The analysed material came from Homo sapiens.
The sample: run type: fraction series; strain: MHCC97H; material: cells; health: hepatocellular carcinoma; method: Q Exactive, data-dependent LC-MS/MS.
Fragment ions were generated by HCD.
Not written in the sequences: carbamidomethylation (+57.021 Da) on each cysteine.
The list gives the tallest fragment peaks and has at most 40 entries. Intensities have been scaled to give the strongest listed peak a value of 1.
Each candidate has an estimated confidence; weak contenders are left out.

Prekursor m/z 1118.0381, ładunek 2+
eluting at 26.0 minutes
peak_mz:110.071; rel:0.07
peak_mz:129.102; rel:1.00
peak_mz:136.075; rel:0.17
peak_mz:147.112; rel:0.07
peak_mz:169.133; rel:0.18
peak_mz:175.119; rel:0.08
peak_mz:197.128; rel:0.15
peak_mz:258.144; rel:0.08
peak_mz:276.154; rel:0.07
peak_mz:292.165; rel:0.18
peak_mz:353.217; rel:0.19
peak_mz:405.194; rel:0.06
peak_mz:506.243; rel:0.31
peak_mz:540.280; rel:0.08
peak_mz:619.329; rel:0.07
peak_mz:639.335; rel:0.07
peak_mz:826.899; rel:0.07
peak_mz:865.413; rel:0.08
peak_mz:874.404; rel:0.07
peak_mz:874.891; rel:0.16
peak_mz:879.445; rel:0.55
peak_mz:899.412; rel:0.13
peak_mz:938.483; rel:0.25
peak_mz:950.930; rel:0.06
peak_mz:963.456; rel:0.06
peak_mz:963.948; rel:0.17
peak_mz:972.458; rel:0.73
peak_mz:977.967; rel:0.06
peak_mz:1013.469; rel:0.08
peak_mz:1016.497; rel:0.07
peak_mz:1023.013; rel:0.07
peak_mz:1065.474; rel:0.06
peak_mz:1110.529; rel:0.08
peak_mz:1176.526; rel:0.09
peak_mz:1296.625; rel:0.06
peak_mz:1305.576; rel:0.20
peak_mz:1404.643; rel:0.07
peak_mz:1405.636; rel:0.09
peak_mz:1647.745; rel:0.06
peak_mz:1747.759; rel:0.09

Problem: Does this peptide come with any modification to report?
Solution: Yes; deamidation on Q16.

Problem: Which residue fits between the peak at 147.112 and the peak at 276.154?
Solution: With a residue mass of 129.043, glutamate (E) matches the gap of 129.042.

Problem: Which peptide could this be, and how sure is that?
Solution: YKPVTNQVECHPYLTQ(deam)EK 0.99

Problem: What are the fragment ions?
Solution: 147.11 = y1 | 276.15 = y2 | 405.19 = y3 | 506.24 = y4 | 619.33 = y5 | 879.45 = y7 | 1016.50 = y8 | 1176.53 = y9 | 1305.58 = y10 | 1404.64 = y11 | 874.40 = y14^2+ | 972.46 = y16^2+ | 292.17 = b2 | 865.41 = b14^2+ | 129.10 = y1-18 | 258.14 = y2-18 | 963.46 = y16-18^2+ | 963.95 = y16-17^2+ | 169.13 = int. PV-28 | 197.13 = int. PV | 540.28 = int. PVTNQ | 110.07 = Imm-H | 136.08 = Imm-Y | 1405.64 = y11 13C